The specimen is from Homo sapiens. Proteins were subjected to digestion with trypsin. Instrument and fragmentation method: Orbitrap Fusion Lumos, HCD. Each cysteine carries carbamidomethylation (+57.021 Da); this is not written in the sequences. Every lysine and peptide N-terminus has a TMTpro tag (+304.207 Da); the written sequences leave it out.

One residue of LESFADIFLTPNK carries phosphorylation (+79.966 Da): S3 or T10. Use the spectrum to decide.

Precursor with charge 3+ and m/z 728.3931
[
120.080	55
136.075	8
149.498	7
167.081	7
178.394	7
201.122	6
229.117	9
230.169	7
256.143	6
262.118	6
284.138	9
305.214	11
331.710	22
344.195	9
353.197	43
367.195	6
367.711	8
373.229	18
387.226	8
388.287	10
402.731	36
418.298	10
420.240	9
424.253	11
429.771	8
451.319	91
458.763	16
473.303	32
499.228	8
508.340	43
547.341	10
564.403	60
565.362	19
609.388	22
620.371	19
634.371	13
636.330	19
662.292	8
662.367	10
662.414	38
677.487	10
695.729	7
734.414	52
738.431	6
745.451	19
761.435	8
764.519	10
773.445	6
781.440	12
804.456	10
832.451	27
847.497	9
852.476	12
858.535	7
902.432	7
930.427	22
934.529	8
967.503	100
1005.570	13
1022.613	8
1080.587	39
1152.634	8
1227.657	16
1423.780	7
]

It is on T10, making the peptide LESFADIFLT(+79.97)PNK. The modification must be on T10, not on S3, to fit b6 at 967.503, b7 at 1080.587 and b8 at 1227.657.

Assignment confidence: 99%
Annotation: 120.08 [Imm-F] | 201.12 [internal DI-28] | 229.12 [internal DI] | 305.21 [tag ion] | 331.71 [y3^2] | 373.23 [y4-98^2] | 418.30 [b1] | 429.77 [y5-98^2] | 451.32 [y1] | 547.34 [b2] | 565.36 [y2] | 634.37 [b3] | 662.41 [y3] | 695.73 [precursor-98^3] | 745.45 [y4-98] | 781.44 [b4] | 852.48 [b5] | 858.54 [y5-98] | 967.50 [b6] | 1080.59 [b7] | 1227.66 [b8] | 1423.78 [b10-98]